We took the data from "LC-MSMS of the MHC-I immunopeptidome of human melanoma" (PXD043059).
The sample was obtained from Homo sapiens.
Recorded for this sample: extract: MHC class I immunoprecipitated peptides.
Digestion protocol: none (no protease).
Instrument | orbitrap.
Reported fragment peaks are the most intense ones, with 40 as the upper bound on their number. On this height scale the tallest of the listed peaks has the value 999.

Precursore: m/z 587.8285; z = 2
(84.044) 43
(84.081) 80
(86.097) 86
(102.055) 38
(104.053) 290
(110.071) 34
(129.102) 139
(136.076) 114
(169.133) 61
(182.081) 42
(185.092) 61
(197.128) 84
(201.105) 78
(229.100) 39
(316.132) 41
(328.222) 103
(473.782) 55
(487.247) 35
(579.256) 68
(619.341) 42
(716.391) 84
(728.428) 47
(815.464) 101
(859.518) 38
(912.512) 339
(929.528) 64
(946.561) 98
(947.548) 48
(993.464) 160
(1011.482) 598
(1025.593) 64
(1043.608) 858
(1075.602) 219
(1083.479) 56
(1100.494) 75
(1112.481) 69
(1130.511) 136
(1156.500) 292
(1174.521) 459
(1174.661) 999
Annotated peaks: {"imm K-NH3": 84.081, "imm L/I": 86.097, "imm M": 104.053, "a2": 201.105, "b2": 229.100, "b3": 316.132, "y3": 328.222, "y9²⁺": 473.782, "internal PSSSK": 487.247, "y8": 859.518, "y9-NH3": 929.528, "y9": 946.561, "y10-H2O": 1025.593, "y10": 1043.608}
ID: MPSSSKTKPVL, probability 90%
Mods: none
Calculated monoisotopic mass: 1173.6427 Da
Backbone bonds with an ion: 4 of 10
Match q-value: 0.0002
From protein: Mediator of RNA polymerase II transcription subunit 12 (MED12, Q93074)
Location: 1407-1417
Organism: Homo sapiens
Order not shown by the fragments: S4-K8, P9-L11